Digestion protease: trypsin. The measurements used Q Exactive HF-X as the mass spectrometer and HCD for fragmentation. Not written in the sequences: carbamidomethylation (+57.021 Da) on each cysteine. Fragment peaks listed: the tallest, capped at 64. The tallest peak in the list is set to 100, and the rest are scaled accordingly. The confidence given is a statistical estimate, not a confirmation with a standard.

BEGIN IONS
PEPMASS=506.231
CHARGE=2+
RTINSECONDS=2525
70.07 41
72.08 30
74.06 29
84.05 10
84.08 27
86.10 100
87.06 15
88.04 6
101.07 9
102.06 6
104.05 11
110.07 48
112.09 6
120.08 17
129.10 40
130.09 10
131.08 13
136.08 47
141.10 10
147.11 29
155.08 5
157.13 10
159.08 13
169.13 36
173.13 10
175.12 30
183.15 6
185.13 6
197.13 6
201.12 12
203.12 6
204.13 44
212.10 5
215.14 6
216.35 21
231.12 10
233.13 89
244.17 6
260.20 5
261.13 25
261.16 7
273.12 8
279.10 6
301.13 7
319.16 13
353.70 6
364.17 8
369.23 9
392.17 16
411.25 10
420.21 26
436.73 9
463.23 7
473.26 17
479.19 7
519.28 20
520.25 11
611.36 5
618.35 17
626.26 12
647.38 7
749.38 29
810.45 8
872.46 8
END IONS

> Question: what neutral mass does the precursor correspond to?
1010.447 Da, the result of (m/z minus 1.00728) times 2.

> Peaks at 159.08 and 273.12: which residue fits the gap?
With a residue mass of 114.04, asparagine (N) matches the gap of 114.04.

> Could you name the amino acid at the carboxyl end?
Lysine, written K.

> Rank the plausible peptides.
TGNLFDCGK
Confidence in the match: very strong

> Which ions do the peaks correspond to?
y1 at 147.11, y2 at 204.13, y3 at 364.17, y4 at 479.19, y5 at 626.26, b2 at 159.08, b3 at 273.12, y1-H2O at 129.10, y1-NH3 at 130.09, a1 at 74.06, a2 at 131.08, K-NH3 immonium at 84.08, L/I immonium at 86.10, N immonium at 87.06, D immonium at 88.04, F immonium at 120.08